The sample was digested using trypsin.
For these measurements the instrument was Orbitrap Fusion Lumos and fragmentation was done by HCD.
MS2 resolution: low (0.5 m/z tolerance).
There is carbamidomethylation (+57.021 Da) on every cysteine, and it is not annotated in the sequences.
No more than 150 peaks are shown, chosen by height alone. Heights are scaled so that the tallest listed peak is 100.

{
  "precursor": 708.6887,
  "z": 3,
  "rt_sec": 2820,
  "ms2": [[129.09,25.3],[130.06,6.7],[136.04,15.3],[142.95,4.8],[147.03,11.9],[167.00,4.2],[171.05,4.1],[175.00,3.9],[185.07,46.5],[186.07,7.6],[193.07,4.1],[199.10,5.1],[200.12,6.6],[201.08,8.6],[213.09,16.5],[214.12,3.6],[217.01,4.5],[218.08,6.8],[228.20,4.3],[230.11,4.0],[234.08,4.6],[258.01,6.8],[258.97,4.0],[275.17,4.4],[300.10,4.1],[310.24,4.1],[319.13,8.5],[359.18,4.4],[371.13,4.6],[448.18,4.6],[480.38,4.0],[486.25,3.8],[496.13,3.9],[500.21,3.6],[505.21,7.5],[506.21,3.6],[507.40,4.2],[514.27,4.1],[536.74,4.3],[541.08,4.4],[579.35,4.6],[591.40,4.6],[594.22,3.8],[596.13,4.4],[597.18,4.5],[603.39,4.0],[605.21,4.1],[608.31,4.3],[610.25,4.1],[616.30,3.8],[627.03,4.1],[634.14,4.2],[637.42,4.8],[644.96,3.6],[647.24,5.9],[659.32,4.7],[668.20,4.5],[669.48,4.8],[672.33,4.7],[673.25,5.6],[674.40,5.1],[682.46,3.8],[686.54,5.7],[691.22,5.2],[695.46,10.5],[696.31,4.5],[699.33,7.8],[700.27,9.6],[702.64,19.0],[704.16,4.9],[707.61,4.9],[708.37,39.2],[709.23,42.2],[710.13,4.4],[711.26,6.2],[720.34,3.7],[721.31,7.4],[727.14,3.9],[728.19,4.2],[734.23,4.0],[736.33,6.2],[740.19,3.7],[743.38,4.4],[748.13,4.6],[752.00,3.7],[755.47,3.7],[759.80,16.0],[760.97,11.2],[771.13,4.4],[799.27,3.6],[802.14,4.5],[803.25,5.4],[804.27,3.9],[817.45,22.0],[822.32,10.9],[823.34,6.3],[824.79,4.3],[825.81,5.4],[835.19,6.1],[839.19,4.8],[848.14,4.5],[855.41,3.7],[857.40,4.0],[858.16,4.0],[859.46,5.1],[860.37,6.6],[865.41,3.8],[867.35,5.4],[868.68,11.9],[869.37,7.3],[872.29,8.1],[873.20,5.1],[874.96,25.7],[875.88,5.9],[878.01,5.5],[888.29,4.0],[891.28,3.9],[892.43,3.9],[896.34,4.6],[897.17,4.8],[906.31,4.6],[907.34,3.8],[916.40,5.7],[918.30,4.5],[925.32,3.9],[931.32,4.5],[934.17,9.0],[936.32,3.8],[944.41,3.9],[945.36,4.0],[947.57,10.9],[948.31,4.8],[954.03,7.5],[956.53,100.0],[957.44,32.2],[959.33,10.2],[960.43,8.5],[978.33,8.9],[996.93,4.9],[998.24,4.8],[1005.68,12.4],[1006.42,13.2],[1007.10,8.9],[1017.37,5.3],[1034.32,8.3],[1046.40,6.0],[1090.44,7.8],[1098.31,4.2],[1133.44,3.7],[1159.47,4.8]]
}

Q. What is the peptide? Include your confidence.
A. IVYDDEGRVVGVTSEGETAK [very high]

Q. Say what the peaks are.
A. 956.53: y18++, 185.07: a2, 874.96: y17++, 129.09: y1-H2O, 817.45: y16++, 213.09: b2, 759.80: y15++, 136.04: imm. Y, 1006.42: y19++, 147.03: y1, 822.32: y8, 947.57: y18-H2O++, 695.46: y14++, 978.33: y10, 201.08: y2-NH3, 319.13: y3, 505.21: y5, 721.31: y7, 218.08: y2, 823.34: y8 isotope, 948.31: b8, 448.18: y4

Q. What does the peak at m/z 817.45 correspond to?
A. The m/z 817.45 peak is y16++, meaning the last 16 residues (DEGRVVGVTSEGETAK), charge 2+.

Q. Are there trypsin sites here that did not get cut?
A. missed=1; after R8.

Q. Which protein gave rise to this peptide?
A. Rab GDP dissociation inhibitor (A0A913XNJ2), residues 267 to 286.

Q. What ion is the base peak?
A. Identity of m/z 956.53: y18++ - the last 18 residues (YDDEGRVVGVTSEGETAK), charge 2+.